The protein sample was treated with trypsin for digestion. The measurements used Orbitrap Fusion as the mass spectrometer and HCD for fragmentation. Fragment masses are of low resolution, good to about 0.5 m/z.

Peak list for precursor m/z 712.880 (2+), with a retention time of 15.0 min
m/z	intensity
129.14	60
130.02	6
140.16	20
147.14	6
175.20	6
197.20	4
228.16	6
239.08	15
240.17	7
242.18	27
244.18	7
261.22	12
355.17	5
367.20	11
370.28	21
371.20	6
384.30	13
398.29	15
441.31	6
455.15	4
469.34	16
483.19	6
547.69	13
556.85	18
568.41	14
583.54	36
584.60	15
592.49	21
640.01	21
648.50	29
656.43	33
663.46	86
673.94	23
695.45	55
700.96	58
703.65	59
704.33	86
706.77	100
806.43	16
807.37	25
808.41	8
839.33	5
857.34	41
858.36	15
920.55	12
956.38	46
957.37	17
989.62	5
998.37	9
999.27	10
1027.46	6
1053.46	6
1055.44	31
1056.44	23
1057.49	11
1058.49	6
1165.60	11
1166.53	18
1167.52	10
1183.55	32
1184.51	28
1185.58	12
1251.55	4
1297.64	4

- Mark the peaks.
  y(1)+ +K 147.14, y(2)+ +N 261.22, y(3)+ +H 398.29, y(7)+ 857.34, y(8)+ +V 956.38, y(9)+ +V 1055.44, y(10)+ +Q 1183.55, y(10)++ 592.49, y(11)++ +K 656.43, b(2)+ +LK 242.18, b(3)+ +Q 370.28, b(4)+ +V 469.34, b(5)+ +V 568.41, b(9)+ 1027.46, b(11)++ +HN 640.01, y(1)-H2O+ 129.14, y(2)-NH3+ 244.18, y(7)-H2O+ 839.33, y(10)-H2O+ 1165.60, y(10)-NH3+ 1166.53, a(4)+ 441.31, precursor-H2O++ 704.33, b(3)+ 13C 371.20, y(7)+ 13C 858.36, y(8)+ 13C 957.37, y(9)+ 13C 1056.44, y(10)-NH3+ 13C 1167.52, y(10)+ 13C 1184.51

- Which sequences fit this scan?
  LKQVVSEQDHNK - high

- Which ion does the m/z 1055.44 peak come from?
  The signal at m/z 1055.44 corresponds to y(9)+, namely the last 9 residues (VVSEQDHNK), charge 1+.

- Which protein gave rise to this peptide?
  Oxysterol-binding protein-related protein 6 (Osbpl6, Q8BXR9), residues 428 to 439.